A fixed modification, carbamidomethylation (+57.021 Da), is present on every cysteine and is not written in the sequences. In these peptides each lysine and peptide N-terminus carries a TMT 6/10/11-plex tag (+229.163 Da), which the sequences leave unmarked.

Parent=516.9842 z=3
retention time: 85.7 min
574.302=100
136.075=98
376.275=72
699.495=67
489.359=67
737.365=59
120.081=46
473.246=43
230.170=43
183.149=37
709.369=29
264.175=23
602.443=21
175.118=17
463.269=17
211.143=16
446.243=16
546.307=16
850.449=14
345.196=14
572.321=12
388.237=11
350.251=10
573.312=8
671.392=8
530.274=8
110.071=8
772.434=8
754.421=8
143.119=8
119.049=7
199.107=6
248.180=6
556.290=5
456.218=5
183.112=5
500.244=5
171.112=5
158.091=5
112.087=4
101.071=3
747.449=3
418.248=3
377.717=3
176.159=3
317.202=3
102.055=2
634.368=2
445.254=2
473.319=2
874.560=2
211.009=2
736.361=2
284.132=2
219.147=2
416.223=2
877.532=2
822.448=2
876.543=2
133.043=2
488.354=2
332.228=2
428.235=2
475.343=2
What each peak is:
| m/z | ion |
|---|---|
| 376.275 | y1 +K |
| 489.359 | y2 +L |
| 602.443 | y3 +L |
| 699.495 | y4 +P |
| 350.251 | y4++ |
| 345.196 | b1 +D |
| 446.243 | b2 +T |
| 574.302 | b3 +Q |
| 737.365 | b4 +Y |
| 850.449 | b5 +L |
| 428.235 | b2-H2O |
| 556.290 | b3-H2O |
| 317.202 | a1 |
| 418.248 | a2 |
| 546.307 | a3 |
| 709.369 | a4 |
| 822.448 | a5 |
| 183.149 | internal LP-CO |
| 211.143 | internal LP |
| 101.071 | Imm-Q |
| 136.075 | Imm-Y |
| 230.170 | whole tag |
Best candidate: DTQYLPLLK
Confidence: 99%
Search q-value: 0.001
Order not shown by the fragments: none

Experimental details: Material from Felis catus was analysed. The study looks for serum protein biomarkers of feline primary cardiomyopathy with congestive heart failure. Serum from cats with cardiomyopathy and congestive heart failure, cats with asymptomatic cardiomyopathy and healthy cats was compared by TMT-based quantitative proteomics. Each run is a TMT sixplex pool of five samples plus a pooled internal standard. Recorded for this sample: material: serum. Enzyme: trypsin. Source instrument: Q Exactive.